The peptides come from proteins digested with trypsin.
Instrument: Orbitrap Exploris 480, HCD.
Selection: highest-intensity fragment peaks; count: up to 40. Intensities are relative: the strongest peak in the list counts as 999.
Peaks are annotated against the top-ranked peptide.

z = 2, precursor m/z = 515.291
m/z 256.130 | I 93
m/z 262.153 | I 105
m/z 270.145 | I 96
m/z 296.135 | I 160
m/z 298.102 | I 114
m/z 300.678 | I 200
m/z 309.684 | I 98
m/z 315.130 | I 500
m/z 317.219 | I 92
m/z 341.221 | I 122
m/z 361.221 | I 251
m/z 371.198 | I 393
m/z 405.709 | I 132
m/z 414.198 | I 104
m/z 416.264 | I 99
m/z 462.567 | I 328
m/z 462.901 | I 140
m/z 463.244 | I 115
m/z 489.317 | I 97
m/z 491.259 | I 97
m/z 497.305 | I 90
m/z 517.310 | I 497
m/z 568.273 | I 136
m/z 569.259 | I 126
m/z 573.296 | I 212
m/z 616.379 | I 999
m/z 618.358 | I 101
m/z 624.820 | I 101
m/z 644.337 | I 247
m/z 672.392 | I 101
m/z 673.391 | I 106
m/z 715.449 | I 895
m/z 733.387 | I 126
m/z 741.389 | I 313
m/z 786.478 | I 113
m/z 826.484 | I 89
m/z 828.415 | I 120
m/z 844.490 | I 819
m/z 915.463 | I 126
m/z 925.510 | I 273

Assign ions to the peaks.
416.26: y3 +QIR, 517.31: y4 +T, 616.38: y5 +V, 715.45: y6 +V, 844.49: y7 +E, 315.13: b3 +NAE, 414.20: b4 +V, 826.48: y7-18, 298.10: b3-17

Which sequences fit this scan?
1. NAEVVTQIR: 0.90

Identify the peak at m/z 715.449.
m/z 715.449 is labelled y6, which refers to the last 6 residues (VVTQIR), charge 1+.

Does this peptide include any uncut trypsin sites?
No.

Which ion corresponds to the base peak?
m/z 616.379 is due to y5, that is, the last 5 residues (VTQIR), charge 1+.

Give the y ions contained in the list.
y3, y4, y5, y6 and y7.